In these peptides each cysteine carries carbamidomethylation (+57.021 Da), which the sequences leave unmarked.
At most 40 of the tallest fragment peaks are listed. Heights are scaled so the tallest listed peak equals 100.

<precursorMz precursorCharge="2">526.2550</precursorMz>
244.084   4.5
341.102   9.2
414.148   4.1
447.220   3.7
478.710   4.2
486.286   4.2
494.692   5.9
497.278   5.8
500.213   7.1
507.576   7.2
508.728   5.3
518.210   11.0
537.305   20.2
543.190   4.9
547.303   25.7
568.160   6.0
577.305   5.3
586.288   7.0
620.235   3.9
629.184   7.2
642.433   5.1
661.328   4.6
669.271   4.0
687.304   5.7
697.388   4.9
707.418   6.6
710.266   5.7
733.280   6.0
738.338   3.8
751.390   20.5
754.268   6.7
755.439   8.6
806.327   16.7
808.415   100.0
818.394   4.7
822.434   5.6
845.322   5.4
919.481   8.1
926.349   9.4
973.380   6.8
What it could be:
#1 DQGGFDLATK (prob. 90%)
Theoretical neutral mass: 1050.4982 Da; Precursor mass error: -2.6 ppm; Explained intensity: 38%; Cleavages seen: 4 of 9; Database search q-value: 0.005; Neutral mass: 1050.495 Da; Residues whose order the peaks leave open: D1-Q2, G4-F5, L7-K10
Marked peaks:
244.084   4.5 (?)
341.102   9.2 (?)
414.148   4.1 (?)
447.220   3.7 (?)
478.710   4.2 (?)
486.286   4.2 (?)
494.692   5.9 (?)
497.278   5.8 (?)
500.213   7.1 (?)
507.576   7.2 (?)
508.728   5.3 (?)
518.210   11.0 (?)
537.305   20.2 (?)
543.190   4.9 (?)
547.303   25.7 (y5)
568.160   6.0 (?)
577.305   5.3 (?)
586.288   7.0 (?)
620.235   3.9 (b6)
629.184   7.2 (?)
642.433   5.1 (?)
661.328   4.6 (?)
669.271   4.0 (?)
687.304   5.7 (?)
697.388   4.9 (?)
707.418   6.6 (?)
710.266   5.7 (?)
733.280   6.0 (?)
738.338   3.8 (?)
751.390   20.5 (y7)
754.268   6.7 (?)
755.439   8.6 (?)
806.327   16.7 (?)
808.415   100.0 (y8)
818.394   4.7 (?)
822.434   5.6 (?)
845.322   5.4 (?)
919.481   8.1 (?)
926.349   9.4 (?)
973.380   6.8 (?)

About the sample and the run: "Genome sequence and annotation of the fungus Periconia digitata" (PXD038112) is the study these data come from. The specimen is from Periconia digitata. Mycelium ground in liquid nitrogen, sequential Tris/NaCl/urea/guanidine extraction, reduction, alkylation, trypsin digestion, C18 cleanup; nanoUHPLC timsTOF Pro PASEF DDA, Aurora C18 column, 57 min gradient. The sample: strain: Y3 (CNCM I-4278); material: mycelium. Proteins were subjected to digestion with trypsin. These spectra were measured on timsTOF Pro.